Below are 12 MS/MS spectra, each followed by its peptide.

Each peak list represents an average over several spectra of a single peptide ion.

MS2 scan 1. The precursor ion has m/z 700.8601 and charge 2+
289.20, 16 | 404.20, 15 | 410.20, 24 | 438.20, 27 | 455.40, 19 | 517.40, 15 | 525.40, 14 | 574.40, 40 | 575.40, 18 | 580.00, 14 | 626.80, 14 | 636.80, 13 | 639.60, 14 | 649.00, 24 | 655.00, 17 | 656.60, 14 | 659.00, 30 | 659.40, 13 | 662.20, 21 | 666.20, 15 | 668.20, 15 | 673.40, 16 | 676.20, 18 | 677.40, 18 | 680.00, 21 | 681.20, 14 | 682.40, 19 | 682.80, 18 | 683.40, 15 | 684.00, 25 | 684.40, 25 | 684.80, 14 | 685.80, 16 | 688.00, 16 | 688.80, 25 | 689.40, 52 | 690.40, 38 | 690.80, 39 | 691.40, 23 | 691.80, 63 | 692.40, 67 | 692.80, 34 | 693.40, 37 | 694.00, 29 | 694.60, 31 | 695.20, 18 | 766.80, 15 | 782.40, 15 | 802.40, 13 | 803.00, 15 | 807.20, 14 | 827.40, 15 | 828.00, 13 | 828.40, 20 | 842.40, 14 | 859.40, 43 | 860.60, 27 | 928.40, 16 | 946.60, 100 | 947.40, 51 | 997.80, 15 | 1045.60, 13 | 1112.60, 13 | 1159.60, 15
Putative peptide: AGLNVSGLDGLDGGR - 99%
Formula: C57H97N19O22
Cleavages seen: 10 of 14
Labelled peaks: [(289.20, "y3"), (404.20, "y4"), (517.40, "y5"), (574.40, "y6"), (689.40, "y7"), (802.40, "y8"), (859.40, "y9"), (946.60, "y10"), (1045.60, "y11"), (1159.60, "y12"), (455.40, "b5"), (827.40, "b9"), (997.80, "b11"), (1112.60, "b12"), (438.20, "b5-NH3"), (525.40, "b6-NH3"), (691.80, "precursor-H2O^2+"), (575.40, "y6 isotope"), (860.60, "y9 isotope"), (947.40, "y10 isotope")]

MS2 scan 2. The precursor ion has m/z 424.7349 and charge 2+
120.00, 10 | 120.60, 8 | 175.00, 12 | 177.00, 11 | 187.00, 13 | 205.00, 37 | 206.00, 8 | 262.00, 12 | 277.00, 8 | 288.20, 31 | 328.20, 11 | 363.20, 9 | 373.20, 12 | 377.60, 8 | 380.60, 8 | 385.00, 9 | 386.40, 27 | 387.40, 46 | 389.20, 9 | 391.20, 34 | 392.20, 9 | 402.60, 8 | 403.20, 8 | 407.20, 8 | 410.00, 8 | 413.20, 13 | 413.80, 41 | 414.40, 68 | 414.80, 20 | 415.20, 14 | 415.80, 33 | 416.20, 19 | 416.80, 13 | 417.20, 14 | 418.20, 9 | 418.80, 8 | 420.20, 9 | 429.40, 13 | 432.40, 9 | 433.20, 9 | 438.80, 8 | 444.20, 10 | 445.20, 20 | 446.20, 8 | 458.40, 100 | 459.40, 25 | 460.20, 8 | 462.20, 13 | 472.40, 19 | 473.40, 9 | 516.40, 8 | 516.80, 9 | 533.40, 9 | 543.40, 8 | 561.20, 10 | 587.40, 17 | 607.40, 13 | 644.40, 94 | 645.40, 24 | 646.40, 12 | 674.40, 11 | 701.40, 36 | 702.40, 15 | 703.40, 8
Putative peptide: FGGEAVLR - 99%
Formula: C38H61N11O11
Cleavages seen: 7 of 7
Labelled peaks: [(175.00, "y1"), (288.20, "y2"), (387.40, "y3"), (458.40, "y4"), (587.40, "y5"), (644.40, "y6"), (701.40, "y7"), (205.00, "b2"), (262.00, "b3"), (391.20, "b4"), (462.20, "b5"), (561.20, "b6"), (674.40, "b7"), (373.20, "b4-H2O"), (444.20, "b5-H2O"), (543.40, "b6-H2O"), (415.80, "precursor-H2O^2+"), (392.20, "b4 isotope"), (459.40, "y4 isotope"), (645.40, "y6 isotope"), (702.40, "y7 isotope")]

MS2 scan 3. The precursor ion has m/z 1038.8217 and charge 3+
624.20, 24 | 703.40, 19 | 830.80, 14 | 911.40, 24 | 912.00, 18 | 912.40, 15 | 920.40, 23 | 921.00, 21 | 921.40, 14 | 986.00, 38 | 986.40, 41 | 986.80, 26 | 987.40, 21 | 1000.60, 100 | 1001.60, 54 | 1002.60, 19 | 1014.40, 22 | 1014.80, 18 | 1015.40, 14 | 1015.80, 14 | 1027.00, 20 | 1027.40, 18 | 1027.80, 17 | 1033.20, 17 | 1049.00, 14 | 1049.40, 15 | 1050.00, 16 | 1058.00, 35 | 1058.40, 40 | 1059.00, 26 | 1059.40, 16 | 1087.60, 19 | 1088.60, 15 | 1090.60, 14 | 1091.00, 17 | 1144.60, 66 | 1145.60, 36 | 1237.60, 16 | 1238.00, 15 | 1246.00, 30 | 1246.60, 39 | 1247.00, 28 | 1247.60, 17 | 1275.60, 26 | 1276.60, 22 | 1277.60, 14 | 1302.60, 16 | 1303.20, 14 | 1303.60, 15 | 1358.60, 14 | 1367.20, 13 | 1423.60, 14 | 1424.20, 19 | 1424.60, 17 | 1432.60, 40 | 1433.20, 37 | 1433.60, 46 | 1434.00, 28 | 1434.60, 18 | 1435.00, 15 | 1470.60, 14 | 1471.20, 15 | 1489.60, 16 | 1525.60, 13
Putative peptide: HLMEIPVDATHESESYMGSPSLTEQGLR - 90%
Formula: C132H208N36O47S2
Cleavages seen: 13 of 27
From protein: Ependymin (epd, P17561)
Protein's organism: Danio rerio
Labelled peaks: [(703.40, "y6"), (1000.60, "y9"), (1087.60, "y10"), (1144.60, "y11"), (1275.60, "y12"), (1525.60, "y14"), (1090.60, "y20^2+"), (1246.00, "y23^2+"), (1302.60, "y24^2+"), (1367.20, "y25^2+"), (1432.60, "y26^2+"), (1489.60, "y27^2+"), (624.20, "b5"), (920.40, "b16^2+"), (986.40, "b17^2+"), (1014.40, "b18^2+"), (1058.40, "b19^2+"), (1470.60, "b27^2+"), (1001.60, "y9 isotope"), (1088.60, "y10 isotope"), (1145.60, "y11 isotope"), (1276.60, "y12 isotope")]

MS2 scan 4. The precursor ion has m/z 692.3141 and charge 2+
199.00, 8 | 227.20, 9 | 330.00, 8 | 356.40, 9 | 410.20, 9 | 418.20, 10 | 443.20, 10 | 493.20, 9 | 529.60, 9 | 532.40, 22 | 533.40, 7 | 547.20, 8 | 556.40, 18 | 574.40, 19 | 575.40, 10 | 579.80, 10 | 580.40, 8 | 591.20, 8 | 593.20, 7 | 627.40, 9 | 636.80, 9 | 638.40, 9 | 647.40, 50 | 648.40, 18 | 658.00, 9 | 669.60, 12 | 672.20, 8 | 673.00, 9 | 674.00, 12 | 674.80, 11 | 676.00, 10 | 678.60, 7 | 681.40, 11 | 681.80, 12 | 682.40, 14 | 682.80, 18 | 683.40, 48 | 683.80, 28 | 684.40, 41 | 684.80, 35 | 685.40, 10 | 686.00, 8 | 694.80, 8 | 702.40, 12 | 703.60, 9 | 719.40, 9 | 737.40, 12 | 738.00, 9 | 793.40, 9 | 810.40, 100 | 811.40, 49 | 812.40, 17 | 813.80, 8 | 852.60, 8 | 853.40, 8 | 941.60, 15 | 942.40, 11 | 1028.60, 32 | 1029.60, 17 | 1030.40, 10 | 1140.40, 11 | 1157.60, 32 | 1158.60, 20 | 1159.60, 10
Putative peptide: IIESMYDNQDR - 99%
Formula: C57H90N16O22S
Cleavages seen: 7 of 10
Labelled peaks: [(418.20, "y3"), (532.40, "y4"), (647.40, "y5"), (810.40, "y6"), (941.60, "y7"), (1028.60, "y8"), (1157.60, "y9"), (227.20, "b2"), (356.40, "b3"), (574.40, "b5"), (737.40, "b6"), (852.60, "b7"), (793.40, "y6-NH3"), (556.40, "b5-H2O"), (719.40, "b6-H2O"), (683.40, "precursor-H2O^2+"), (533.40, "y4 isotope"), (648.40, "y5 isotope"), (811.40, "y6 isotope"), (942.40, "y7 isotope"), (1029.60, "y8 isotope"), (1158.60, "y9 isotope")]

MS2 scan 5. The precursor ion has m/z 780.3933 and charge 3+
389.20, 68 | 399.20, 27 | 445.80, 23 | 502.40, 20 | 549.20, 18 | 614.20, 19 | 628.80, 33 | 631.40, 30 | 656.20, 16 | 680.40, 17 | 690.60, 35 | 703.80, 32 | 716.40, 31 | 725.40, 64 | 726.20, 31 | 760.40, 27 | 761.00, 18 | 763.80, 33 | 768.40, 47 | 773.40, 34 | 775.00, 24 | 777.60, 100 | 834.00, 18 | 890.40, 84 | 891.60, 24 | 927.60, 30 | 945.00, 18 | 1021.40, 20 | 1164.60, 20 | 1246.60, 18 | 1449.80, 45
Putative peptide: GLEVSSTFLDDVDALPLQYEK - 90%
Formula: C105H163N23O37
Cleavages seen: 7 of 20
Labelled peaks: [(680.40, "y5"), (777.60, "y6"), (890.40, "y7"), (445.80, "y7^2+"), (703.80, "y12^2+"), (927.60, "y16^2+"), (399.20, "b4"), (1164.60, "b11"), (1449.80, "b14"), (725.40, "b14^2+"), (549.20, "y4-H2O"), (656.20, "b7-H2O"), (716.40, "b14-H2O^2+"), (891.60, "y7 isotope")]

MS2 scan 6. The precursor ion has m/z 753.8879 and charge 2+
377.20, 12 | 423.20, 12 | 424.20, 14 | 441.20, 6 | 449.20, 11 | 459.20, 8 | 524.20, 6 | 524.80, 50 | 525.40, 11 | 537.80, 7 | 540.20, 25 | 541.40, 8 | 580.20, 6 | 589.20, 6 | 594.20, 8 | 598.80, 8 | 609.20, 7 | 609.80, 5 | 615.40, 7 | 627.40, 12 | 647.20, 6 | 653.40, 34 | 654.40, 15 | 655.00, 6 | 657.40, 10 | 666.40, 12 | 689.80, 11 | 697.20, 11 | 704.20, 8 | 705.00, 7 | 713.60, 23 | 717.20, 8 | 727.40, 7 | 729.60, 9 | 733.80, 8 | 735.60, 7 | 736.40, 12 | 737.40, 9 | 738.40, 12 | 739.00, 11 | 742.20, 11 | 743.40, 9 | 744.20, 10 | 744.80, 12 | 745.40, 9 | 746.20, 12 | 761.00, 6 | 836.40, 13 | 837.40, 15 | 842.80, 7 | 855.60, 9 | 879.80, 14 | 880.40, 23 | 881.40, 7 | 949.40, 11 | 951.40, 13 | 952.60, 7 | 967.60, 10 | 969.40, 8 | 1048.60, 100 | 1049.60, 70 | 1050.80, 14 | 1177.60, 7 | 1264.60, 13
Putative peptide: ELSEPAGAVIYTEK - 99%
Formula: C67H107N15O24
Cleavages seen: 8 of 13
Labelled peaks: [(377.20, "y3"), (540.20, "y4"), (653.40, "y5"), (880.40, "y8"), (951.40, "y9"), (1048.60, "y10"), (524.80, "y10^2+"), (1177.60, "y11"), (589.20, "y11^2+"), (1264.60, "y12"), (459.20, "b4"), (627.40, "b6"), (967.60, "b10"), (441.20, "b4-H2O"), (609.20, "b6-H2O"), (666.40, "b7-H2O"), (836.40, "b9-H2O"), (949.40, "b10-H2O"), (727.40, "a8"), (744.80, "precursor-H2O^2+"), (654.40, "y5 isotope"), (881.40, "y8 isotope"), (952.60, "y9 isotope"), (1049.60, "y10 isotope")]

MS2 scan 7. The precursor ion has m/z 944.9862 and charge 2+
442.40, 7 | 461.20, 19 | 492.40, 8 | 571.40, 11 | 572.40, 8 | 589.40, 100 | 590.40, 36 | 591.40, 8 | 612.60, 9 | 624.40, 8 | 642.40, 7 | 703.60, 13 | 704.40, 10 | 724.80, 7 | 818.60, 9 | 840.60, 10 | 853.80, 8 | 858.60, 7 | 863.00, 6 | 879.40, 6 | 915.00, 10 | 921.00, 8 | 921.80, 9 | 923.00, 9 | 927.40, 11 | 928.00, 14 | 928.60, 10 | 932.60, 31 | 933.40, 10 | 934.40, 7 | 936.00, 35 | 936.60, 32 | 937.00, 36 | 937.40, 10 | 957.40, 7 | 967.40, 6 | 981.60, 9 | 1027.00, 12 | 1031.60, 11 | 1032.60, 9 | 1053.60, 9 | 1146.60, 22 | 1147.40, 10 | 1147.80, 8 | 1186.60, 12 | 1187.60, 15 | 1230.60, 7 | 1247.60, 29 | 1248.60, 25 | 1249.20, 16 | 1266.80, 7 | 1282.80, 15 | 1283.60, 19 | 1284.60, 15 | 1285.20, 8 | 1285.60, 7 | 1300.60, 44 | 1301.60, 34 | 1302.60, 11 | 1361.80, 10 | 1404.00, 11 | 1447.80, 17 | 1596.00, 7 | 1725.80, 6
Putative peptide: GTAVISLTDVNDNPPTFK - 99%
Formula: C83H133N21O29
Cleavages seen: 10 of 17
From protein: Desmocollin 2-like protein (dsc2l, F1QSQ0)
Protein's organism: Danio rerio
Labelled peaks: [(492.40, "y4"), (589.40, "y5"), (703.60, "y6"), (818.60, "y7"), (932.60, "y8"), (1031.60, "y9"), (1146.60, "y10"), (1247.60, "y11"), (1447.80, "y13"), (442.40, "b5"), (642.40, "b7"), (858.60, "b9"), (1186.60, "b12"), (1300.60, "b13"), (1596.00, "b16"), (571.40, "y5-H2O"), (1230.60, "y11-NH3"), (624.40, "b7-H2O"), (840.60, "b9-H2O"), (1053.60, "b11-H2O"), (1283.60, "b13-NH3"), (1725.80, "b17-NH3"), (936.00, "precursor-H2O^2+"), (590.40, "y5 isotope"), (933.40, "y8 isotope"), (1032.60, "y9 isotope"), (1147.40, "y10 isotope"), (1248.60, "y11 isotope"), (1284.60, "b13-NH3 isotope"), (1301.60, "b13 isotope")]

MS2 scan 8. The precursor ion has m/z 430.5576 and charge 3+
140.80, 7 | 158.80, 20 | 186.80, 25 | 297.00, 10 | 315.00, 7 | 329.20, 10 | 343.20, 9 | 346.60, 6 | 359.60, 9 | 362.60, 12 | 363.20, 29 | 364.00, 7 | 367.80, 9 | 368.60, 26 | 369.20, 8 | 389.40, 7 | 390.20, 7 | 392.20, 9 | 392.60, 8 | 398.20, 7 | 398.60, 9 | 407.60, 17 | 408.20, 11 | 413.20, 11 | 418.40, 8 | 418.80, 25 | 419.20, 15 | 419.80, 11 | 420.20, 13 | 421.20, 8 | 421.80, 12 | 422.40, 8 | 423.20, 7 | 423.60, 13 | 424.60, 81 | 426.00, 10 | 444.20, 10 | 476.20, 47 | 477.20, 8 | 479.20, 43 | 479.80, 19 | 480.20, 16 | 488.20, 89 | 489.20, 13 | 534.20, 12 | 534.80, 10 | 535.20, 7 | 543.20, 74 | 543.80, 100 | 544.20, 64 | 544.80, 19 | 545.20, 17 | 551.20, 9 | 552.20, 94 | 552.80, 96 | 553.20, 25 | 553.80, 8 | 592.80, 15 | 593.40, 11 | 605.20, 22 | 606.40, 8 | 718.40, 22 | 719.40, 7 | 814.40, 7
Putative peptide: DAQEKLEISEK - 99%
Formula: C54H92N14O22
Cleavages seen: 7 of 10
Labelled peaks: [(363.20, "y3"), (476.20, "y4"), (605.20, "y5"), (718.40, "y6"), (359.60, "y6^2+"), (423.60, "y7^2+"), (488.20, "y8^2+"), (552.80, "y9^2+"), (315.00, "b3"), (444.20, "b4"), (343.20, "b6^2+"), (814.40, "b7"), (407.60, "b7^2+"), (297.00, "b3-H2O"), (424.60, "precursor-H2O^3+"), (477.20, "y4 isotope"), (719.40, "y6 isotope")]

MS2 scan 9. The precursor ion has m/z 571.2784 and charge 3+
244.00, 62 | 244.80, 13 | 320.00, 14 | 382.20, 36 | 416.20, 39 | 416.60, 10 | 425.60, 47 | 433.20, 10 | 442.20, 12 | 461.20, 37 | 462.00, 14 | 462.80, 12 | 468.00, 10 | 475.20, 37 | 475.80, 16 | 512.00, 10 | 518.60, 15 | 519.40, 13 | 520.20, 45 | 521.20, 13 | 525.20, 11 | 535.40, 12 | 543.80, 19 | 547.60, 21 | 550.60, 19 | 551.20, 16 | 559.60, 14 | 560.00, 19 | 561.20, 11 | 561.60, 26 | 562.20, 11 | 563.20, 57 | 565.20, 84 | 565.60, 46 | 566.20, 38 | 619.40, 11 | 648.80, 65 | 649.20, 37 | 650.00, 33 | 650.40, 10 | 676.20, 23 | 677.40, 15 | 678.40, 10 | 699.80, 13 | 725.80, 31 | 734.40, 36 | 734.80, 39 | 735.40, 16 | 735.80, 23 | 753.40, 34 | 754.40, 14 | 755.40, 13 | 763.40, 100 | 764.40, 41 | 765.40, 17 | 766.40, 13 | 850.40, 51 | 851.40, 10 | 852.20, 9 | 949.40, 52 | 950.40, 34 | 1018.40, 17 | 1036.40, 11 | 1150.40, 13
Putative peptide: LPQPSDDPVSLM[+15.9949]GDPK - 90%
Formula: C73H118N18O27S
Cleavages seen: 7 of 15
Labelled peaks: [(244.00, "y2"), (416.20, "y4"), (563.20, "y5"), (676.20, "y6"), (763.40, "y7"), (382.20, "y7^2+"), (753.40, "b7"), (850.40, "b8"), (425.60, "b8^2+"), (949.40, "b9"), (475.20, "b9^2+"), (1036.40, "b10"), (518.60, "b10^2+"), (648.80, "b12^2+"), (734.80, "b14^2+"), (725.80, "b14-H2O^2+"), (565.20, "precursor-H2O^3+"), (754.40, "b7 isotope"), (764.40, "y7 isotope"), (851.40, "b8 isotope"), (950.40, "b9 isotope")]

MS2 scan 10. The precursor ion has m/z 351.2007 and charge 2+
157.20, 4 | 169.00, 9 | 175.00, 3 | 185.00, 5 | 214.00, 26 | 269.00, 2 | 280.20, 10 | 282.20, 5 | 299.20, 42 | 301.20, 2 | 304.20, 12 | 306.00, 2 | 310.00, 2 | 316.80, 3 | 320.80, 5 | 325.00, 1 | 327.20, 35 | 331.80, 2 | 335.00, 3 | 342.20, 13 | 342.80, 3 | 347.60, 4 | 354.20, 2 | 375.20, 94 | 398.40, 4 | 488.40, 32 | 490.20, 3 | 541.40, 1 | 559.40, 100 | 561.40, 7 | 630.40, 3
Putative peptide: AAAIAER - 99%
Formula: C29H52N10O10
Cleavages seen: 5 of 6
Labelled peaks: [(304.20, "y2"), (375.20, "y3"), (488.40, "y4"), (559.40, "y5"), (280.20, "y5^2+"), (630.40, "y6"), (214.00, "b3"), (327.20, "b4"), (398.40, "b5"), (157.20, "y1-H2O"), (342.20, "precursor-H2O^2+")]

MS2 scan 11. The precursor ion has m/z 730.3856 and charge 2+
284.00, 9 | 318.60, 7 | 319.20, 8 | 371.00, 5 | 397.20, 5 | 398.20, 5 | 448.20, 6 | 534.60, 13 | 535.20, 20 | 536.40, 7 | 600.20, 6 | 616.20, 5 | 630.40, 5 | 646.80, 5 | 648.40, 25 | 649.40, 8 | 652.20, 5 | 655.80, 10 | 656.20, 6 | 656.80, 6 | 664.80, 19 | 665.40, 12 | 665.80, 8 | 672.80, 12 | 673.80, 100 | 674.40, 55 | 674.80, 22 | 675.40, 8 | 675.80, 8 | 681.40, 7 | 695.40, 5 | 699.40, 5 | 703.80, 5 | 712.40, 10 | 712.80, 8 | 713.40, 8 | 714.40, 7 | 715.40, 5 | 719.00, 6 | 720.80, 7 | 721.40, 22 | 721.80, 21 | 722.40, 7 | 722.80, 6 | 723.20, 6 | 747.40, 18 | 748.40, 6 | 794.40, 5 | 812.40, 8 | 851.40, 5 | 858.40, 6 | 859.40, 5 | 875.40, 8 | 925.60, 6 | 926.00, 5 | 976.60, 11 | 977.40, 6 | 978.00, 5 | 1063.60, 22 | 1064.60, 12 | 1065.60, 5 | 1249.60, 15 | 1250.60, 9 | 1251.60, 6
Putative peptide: IPGESTQVLSETAK - 99%
Formula: C62H106N16O24
Cleavages seen: 10 of 13
From protein: Omega-amidase NIT2 (nit2, Q4VBV9)
Protein's organism: Danio rerio
Labelled peaks: [(319.20, "y3"), (448.20, "y4"), (535.20, "y5"), (648.40, "y6"), (747.40, "y7"), (875.40, "y8"), (976.60, "y9"), (1063.60, "y10"), (1249.60, "y12"), (673.80, "y13^2+"), (397.20, "b4"), (812.40, "b8"), (925.60, "b9"), (630.40, "y6-H2O"), (858.40, "y8-NH3"), (664.80, "y13-H2O^2+"), (695.40, "b7-H2O"), (794.40, "b8-H2O"), (721.40, "precursor-H2O^2+"), (649.40, "y6 isotope"), (748.40, "y7 isotope"), (977.40, "y9 isotope"), (1064.60, "y10 isotope"), (1250.60, "y12 isotope")]

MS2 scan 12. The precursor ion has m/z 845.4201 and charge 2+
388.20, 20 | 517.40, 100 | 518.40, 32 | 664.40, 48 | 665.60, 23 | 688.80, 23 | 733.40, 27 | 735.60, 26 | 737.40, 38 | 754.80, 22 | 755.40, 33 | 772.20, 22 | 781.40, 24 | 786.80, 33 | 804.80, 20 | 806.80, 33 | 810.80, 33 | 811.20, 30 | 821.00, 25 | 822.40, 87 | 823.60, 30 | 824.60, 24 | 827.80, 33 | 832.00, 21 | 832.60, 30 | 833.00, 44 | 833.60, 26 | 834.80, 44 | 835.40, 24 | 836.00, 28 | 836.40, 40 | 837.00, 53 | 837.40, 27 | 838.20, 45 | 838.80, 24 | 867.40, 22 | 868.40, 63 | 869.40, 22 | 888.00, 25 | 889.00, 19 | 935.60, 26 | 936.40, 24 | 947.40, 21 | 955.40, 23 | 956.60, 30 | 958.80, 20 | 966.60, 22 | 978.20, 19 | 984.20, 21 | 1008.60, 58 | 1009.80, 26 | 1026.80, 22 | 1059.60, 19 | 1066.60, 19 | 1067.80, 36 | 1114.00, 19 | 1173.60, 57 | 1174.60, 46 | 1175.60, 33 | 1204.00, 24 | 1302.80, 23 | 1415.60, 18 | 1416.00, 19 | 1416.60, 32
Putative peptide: Q[-17.0265]LAGADSEISAFELQK - 99%
Formula: C74H116N18O27
Cleavages seen: 8 of 15
Labelled peaks: [(388.20, "y3"), (517.40, "y4"), (664.40, "y5"), (822.40, "y7"), (935.60, "y8"), (733.40, "y14^2+"), (755.40, "b8"), (868.40, "b9"), (955.40, "b10"), (1173.60, "b12"), (1415.60, "b14"), (836.40, "precursor-H2O^2+"), (518.40, "y4 isotope"), (665.60, "y5 isotope"), (823.60, "y7 isotope"), (869.40, "b9 isotope"), (1174.60, "b12 isotope")]

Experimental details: The sample under study is from Danio rerio. The technique used to fragment the peptides was CID. Expect fragment mass errors of up to 0.5 m/z.